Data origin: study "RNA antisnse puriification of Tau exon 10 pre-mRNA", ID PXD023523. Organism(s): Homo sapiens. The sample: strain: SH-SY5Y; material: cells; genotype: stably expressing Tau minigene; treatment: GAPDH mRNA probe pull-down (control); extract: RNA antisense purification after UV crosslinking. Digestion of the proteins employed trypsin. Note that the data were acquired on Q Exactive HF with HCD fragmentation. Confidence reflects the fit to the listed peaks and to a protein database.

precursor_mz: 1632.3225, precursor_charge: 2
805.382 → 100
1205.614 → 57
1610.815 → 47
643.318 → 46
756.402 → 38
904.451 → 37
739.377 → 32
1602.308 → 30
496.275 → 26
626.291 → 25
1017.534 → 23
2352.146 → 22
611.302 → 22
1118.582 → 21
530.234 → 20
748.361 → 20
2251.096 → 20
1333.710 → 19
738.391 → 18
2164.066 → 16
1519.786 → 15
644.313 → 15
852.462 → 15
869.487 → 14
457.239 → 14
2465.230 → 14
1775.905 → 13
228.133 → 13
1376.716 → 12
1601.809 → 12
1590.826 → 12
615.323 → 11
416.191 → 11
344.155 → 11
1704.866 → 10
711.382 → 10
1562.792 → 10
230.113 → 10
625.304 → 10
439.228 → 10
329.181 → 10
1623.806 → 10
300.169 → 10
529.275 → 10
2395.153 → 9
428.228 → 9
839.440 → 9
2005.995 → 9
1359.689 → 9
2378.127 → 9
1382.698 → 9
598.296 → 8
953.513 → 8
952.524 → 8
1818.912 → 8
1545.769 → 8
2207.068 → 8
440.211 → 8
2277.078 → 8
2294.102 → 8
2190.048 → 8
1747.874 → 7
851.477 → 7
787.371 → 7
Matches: unknown
Neutral mass: 3262.630 Da